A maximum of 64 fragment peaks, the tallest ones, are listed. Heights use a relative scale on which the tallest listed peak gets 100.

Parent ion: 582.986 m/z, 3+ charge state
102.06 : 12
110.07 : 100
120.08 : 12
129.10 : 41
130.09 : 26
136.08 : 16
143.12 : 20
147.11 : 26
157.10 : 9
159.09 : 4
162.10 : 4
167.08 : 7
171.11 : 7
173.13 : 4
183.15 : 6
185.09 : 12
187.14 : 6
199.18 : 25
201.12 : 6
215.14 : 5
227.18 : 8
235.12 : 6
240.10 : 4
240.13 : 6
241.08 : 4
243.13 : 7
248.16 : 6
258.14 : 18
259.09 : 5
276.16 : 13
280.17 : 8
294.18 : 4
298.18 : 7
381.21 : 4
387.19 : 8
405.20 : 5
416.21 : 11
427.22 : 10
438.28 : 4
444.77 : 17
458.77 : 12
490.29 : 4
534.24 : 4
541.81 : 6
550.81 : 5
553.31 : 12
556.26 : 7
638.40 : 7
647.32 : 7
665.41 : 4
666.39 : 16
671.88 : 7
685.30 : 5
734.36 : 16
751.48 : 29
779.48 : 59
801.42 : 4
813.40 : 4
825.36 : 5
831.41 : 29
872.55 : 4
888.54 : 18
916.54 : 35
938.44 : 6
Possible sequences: {"PLARDLLHPSLEEEK": "99%"}
Modifications: none
Calculated monoisotopic mass: 1745.9312 Da
Intensity explained: 83%
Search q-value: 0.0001
From protein: Small ribosomal subunit protein eS27-like (Rps27l, Q6ZWY3)
Location: 2-16
Species: Mus musculus
Precursor neutral mass: 1745.936 Da
Order not fixed by the main ion series: P1-R4
Assignments: 147.11 = y1+; 276.16 = y2+; 405.20 = y3+; 534.24 = y4+; 647.32 = y5+; 734.36 = y6+; 831.41 = y7+; 416.21 = y7++; 438.28 = b4+; 553.31 = b5+; 666.39 = b6+; 779.48 = b7+; 916.54 = b8+; 458.77 = b8++; 550.81 = b10++; 671.88 = b12++; 129.10 = y1-H2O+; 130.09 = y1-NH3+; 258.14 = y2-H2O+; 387.19 = y3-H2O+; 813.40 = y7-H2O+; 541.81 = b10-H2O++; 183.15 = a2+; 638.40 = a6+; 751.48 = a7+; 888.54 = a8+; 157.10 = int(PS-CO); 167.08 = int(PS-H2O); 173.13 = int(SL-CO); 185.09 = int(PS); 199.18 = int(LL-CO); 201.12 = int(SL); 215.14 = int(LE-CO); 227.18 = int(LL); 235.12 = int(HP); 241.08 = int(EE-H2O); 243.13 = int(LE); 259.09 = int(EE); 280.17 = int(PSL-H2O); 298.18 = int(PSL); 427.22 = int(PSLE); 556.26 = int(PSLEE); 685.30 = int(PSLEEE); 102.06 = imm. E; 110.07 = imm. H

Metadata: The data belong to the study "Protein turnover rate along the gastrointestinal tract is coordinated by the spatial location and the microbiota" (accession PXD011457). The specimen is from Mus musculus. The sample: fraction: SAX fraction pH 3. Peptides were generated by digestion with trypsin. Peptides were fragmented with HCD.